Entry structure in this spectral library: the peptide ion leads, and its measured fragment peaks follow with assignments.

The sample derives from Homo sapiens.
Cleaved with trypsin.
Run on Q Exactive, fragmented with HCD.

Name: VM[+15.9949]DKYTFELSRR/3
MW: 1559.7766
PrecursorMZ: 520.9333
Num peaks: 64
112.087 4 immonium R-NH3
120.081 5 immonium F
129.102 21
136.076 3 immonium Y
155.118 10
166.086 43
175.119 20 y1
183.113 12 b2-CH4SO
226.118 6
230.084 4
244.129 5 DK internal
247.111 6 b2
263.069 4 M[+15.9949]D internal
266.171 13 y4++
298.139 4 b3-CH4SO
362.139 3 b3
394.880 3
400.555 4 y9+++
401.224 4 y3-NH3
404.226 4 y6++
418.252 3 y3
438.897 4 y10+++
446.238 5 y7-NH3++
454.750 16 y7++
457.905 2
460.569 3
466.576 30
475.906 3
482.239 3
487.909 32 y11+++
490.229 3 b4
493.595 3
499.599 35 precursor-CH4SO+++
512.300 3
514.308 5 y4-NH3
527.275 3 y8-H2O++
531.335 5 y4
536.282 56 y8++
591.323 3 y9-H2O++
591.818 6 y9-NH3++
600.329 63 y9++
643.350 6 y5-NH3
648.837 6 y10-H2O++
649.332 12 y10-NH3++
657.842 100 y10++
660.381 3 y5
662.832 3
685.847 3
686.350 6
690.356 7
690.849 5
699.360 71 y11-CH4SO++
713.356 4
722.355 2 y11-H2O++
722.851 5 y11-NH3++
731.359 22 y11++
790.419 5 y6-NH3
798.479 4
807.448 3 y6
891.466 8 y7-NH3
908.489 3 y7
1054.530 6 y8-NH3
1140.561 2
1158.577 3
Match confidence: very strong

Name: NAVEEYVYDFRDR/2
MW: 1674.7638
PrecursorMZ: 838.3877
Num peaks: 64
102.055 9 immonium E
110.071 16
112.087 8 immonium R-NH3
120.081 20 immonium F
129.102 47
130.086 12
136.075 27 immonium Y
141.066 9
147.113 15
148.060 8
157.133 11
158.092 42 a2
175.119 73 y1
185.129 10
186.087 71 b2
229.118 11 VE internal
268.129 9 b3-NH3
285.155 47 b3
290.146 9 y2
297.161 10
358.160 9 VEE internal
414.198 16 b4
419.204 16 DFR internal
442.266 20
512.154 9
543.240 17 b5
567.271 33 y8++
575.303 32 y4-H2O
576.288 15 y4-NH3
593.315 59 y4
631.791 31 y9++
659.347 8
689.277 8 b6-NH3
691.317 14 y5-NH3
696.312 12 y10++
706.299 15 b6
708.341 10 y5
745.846 26 y11++
772.402 9
781.363 14 y12++
805.371 9 b7
821.363 11
829.379 25 precursor-H2O++
829.875 100 precursor-NH3++
853.389 10 y6-H2O
854.377 33 y6-NH3
871.403 17 y6
953.447 20 y7-NH3
970.468 9 y7
1088.464 8
1116.507 21 y8-NH3
1133.536 13 y8
1213.659 10
1217.507 9
1244.567 8 y9-H2O
1245.555 26 y9-NH3
1262.578 8 y9
1331.593 8
1373.610 15 y10-H2O
1374.599 37 y10-NH3
1391.621 18 y10
1473.667 11 y11-NH3
1501.658 45 b12
1519.667 14
Match confidence: very strong

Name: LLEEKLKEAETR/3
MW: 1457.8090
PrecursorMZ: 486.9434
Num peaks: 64
101.071 3
102.055 3 immonium E
120.081 3
129.102 70
175.119 14 y1
187.144 42
199.180 97 a2
215.139 26 LE-CO internal
227.175 23 b2
231.097 4 ET internal
240.134 19 EK-H2O internal
241.081 3 EE-H2O internal
242.186 5 KL internal
243.134 11 LE internal
258.144 6 EK internal
259.092 3 EE internal
276.166 54 y2
289.161 14
367.196 5 y6++
369.176 7 EEK-H2O internal
371.228 5 EKL internal
372.177 4 LEE internal
387.186 5 EEK internal
404.187 4
405.209 7 y3
405.550 5
423.736 4 y7++
449.248 6 y11+++
454.265 4
464.249 3
476.245 34 y4
479.270 4 y8-NH3++
482.259 17
500.270 15 LEEK internal
533.230 13
543.300 19 y9-H2O++
547.285 3
552.305 34 y9++
583.330 11 b10-H2O++
587.275 4 y5-H2O
598.814 6
605.287 59 y5
607.820 80 y10-H2O++
610.355 5
613.354 9 b5
616.826 92 y10++
628.365 4
646.313 22
655.359 4
664.362 4 y11-H2O++
664.863 5 y11-H2O++ 13C
673.367 100 y11++
682.397 3
733.381 79 y6
739.395 4
757.404 4
759.397 49
828.446 5
846.465 67 y7
939.472 5
957.482 6
974.560 13 y8
1070.563 5
1103.600 6 y9
Match confidence: very strong

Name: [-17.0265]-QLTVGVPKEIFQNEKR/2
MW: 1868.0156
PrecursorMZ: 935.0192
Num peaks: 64
129.102 12
130.086 5
143.186 4
147.113 10
158.044 4
175.119 10 y1
201.123 6 TV internal
226.155 8 PK internal
246.181 7
259.092 7
287.087 8
303.214 7 y2
326.171 8 b3
347.228 4
379.233 5
397.244 9 a4
407.228 8 b4-H2O
411.187 5
416.129 9
425.239 19 b4
438.234 5
460.312 4
464.250 5 b5-H2O
482.260 45 b5
499.166 6
517.177 6
582.203 23
590.790 4
600.214 15
644.853 44 y10++
671.250 26
674.374 4
689.262 5
722.897 7 y12++
772.432 4 y13++
789.409 4
811.932 4
820.442 19
821.431 14 y6
850.949 22
862.465 4
902.951 4
917.477 6 y7-NH3
925.999 6
949.439 16
950.441 21
975.543 5
1048.505 14
1049.509 22
1063.551 12 y8
1112.604 10
1161.592 9
1162.593 19
1177.583 8
1183.641 5
1191.646 4 y9
1228.668 9
1232.630 5
1233.630 9
1271.676 5 y10-NH3
1288.699 100 y10
1330.709 5
1334.680 6
1444.790 11 y12
Match confidence: very strong